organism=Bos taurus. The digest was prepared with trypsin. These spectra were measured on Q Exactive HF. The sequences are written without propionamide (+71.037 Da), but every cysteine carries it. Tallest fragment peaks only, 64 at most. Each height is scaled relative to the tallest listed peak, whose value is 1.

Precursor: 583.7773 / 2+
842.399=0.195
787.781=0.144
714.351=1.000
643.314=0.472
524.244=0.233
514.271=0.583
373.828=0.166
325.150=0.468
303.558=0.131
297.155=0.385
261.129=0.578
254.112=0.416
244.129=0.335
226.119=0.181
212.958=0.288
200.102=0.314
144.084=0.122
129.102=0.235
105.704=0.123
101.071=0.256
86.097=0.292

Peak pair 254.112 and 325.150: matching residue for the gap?
Delta = 71.038; match: alanine (A) (residue mass 71.037).

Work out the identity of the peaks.
244.129 (y3 +PGA), 514.271 (y6 +GGR), 643.314 (y7 +E), 714.351 (y8 +A), 254.112 (b3 +(pyro)-QAA), 325.150 (b4 +A), 524.244 (b6 +QA), 226.119 (a3), 297.155 (a4), 200.102 (int(AQ)), 101.071 (Q immonium)

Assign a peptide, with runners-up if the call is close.
  (pyro)-QAAAQAEGGRPGA (prob. 90%)